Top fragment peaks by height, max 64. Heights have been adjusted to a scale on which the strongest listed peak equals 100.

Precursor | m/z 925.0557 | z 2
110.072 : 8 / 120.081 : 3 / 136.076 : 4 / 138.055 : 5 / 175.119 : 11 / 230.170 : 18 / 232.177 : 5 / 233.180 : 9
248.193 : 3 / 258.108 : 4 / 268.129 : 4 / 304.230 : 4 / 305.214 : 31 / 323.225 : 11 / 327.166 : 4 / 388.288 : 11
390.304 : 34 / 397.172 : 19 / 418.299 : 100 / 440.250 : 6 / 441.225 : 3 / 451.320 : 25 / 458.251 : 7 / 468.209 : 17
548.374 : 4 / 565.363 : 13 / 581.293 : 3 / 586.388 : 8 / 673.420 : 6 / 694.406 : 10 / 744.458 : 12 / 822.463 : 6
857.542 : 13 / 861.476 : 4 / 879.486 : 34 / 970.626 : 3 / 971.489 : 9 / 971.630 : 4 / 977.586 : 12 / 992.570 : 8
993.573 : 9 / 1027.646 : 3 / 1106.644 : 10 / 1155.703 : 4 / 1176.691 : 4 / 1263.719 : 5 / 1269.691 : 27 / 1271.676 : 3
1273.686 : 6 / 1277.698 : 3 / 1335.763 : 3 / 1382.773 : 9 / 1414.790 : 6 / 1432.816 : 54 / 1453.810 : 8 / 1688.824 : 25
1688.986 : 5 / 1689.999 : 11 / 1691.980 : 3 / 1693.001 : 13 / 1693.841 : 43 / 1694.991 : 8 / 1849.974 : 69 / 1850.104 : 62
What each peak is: {"y(1) +K(tmtpro)": 451.32, "y(2) +N": 565.36, "y(3) +E": 694.41, "y(4) +Q": 822.46, "y(5) +G": 879.49, "y(6) +L": 992.57, "y(8) +AL": 1176.69, "y(9) +S": 1263.72, "b(1) +(tmtpro)-L": 418.30, "b(3) +PA": 586.39, "b(4) +S": 673.42, "b(5) +A": 744.46, "b(6) +L": 857.54, "b(7) +L": 970.63, "b(8) +G": 1027.65, "b(9) +Q": 1155.70, "y(5)-H2O": 861.48, "y(11)-NH3": 1414.79, "a(1)": 390.30, "int. PASA": 327.17, "int. PASAL": 440.25, "intact tag": 305.21, "y(6) M+1": 993.57}
What it could be:
#1 (tmtpro)-LPASALLGQENK(tmtpro) (0.99)
Modified residues: a TMTpro tag on the N-terminus and a TMTpro tag on K12; Elemental formula: C70[13C]14H143N17[15N]4O24; Calculated monoisotopic mass: 1848.0966 Da; Precursor mass error: +0.1 ppm; Cleavages seen: 10 of 11; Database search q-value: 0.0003; Protein match: Long-chain specific acyl-CoA dehydrogenase, mitochondrial (ACADL, A0A9F2KTS0); Protein positions: 272-283; Neutral mass: 1848.097 Da; Residues whose order the peaks leave open: P2-A3

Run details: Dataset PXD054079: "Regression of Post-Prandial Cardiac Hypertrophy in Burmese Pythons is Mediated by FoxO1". Source organism: Python bivittatus. Cleavage enzyme: trypsin. The instrument in this experiment was Q Exactive HF-X. Charge deconvolution was applied to those fragments whose charge was readable.